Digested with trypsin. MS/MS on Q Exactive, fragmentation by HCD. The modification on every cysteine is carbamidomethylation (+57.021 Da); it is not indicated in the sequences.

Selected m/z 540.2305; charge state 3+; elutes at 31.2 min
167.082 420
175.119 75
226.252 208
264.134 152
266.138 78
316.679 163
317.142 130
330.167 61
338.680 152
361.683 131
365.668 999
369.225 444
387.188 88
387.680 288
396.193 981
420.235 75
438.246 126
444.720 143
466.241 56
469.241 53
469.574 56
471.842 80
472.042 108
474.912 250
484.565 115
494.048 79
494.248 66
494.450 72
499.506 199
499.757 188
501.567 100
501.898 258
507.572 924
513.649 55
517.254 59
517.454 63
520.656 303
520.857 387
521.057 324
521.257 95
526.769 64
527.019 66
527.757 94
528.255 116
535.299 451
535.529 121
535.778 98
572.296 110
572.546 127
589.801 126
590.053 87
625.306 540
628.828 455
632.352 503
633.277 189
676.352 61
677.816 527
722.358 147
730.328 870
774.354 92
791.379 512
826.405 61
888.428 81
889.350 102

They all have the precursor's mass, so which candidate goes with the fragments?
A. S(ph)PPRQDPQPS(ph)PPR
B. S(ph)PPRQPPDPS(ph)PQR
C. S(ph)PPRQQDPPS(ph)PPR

C, S(ph)PPRQQDPPS(ph)PPR.

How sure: 0.99
Peaks accounted for:
167.082: b2-98
175.119: y1
264.134: b3-98
316.679: y6-98^2+
317.142: y5^2+
338.680: b6-98^2+
365.668: y6^2+
369.225: y3
396.193: b7-98^2+
420.235: b4-98
438.246: y4-98
444.720: b8-98^2+
484.565: y12^3+
507.572: prec-98^3+
528.255: internal RQQD
535.299: y5-98
625.306: internal PRQQD
628.828: y11-98^2+
632.352: y6-98
633.277: y5
676.352: b6-98
677.816: y11^2+
722.358: internal PPRQQD
730.328: y6
791.379: b7-98
888.428: b8-98
889.350: b7